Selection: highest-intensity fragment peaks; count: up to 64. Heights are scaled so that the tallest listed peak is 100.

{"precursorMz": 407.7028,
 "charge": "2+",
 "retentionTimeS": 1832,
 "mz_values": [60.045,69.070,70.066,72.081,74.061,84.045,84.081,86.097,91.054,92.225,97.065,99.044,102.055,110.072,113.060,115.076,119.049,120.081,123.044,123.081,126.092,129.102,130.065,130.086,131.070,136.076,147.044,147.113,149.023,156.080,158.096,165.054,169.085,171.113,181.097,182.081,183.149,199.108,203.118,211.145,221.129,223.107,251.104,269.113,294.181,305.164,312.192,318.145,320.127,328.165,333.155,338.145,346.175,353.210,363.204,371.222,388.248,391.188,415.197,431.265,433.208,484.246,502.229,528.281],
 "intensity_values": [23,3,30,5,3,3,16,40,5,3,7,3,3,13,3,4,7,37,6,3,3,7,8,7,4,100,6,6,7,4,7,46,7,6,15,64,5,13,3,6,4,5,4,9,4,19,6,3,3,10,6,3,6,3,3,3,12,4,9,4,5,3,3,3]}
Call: IPTFSSY [0.80]
Fragment ions:
- 136.076: imm Y
- 182.081: y1
- 86.097: imm L/I
- 120.081: imm F
- 70.066: imm P
- 60.045: imm S
- 181.097: PT-H2O internal
- 199.108: PT internal
- 328.165: PTF-H2O internal
- 269.113: y2
- 312.192: b3
- 171.113: PT-CO internal
- 346.175: PTF internal
- 211.145: b2
- 183.149: a2
- 433.208: PTFS internal
- 251.104: y2-H2O
- 294.181: b3-H2O
- 528.281: b5-H2O
- 74.061: imm T

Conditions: The analysed material came from Drosophila melanogaster. Experimental condition: material: larval hemolymph; genotype: fat body Mgat2-V5-TurboID (Golgi-targeted); treatment: wing disc ablation. Digestion protease: trypsin. Recorded with HCD fragmentation (instrument: Q Exactive).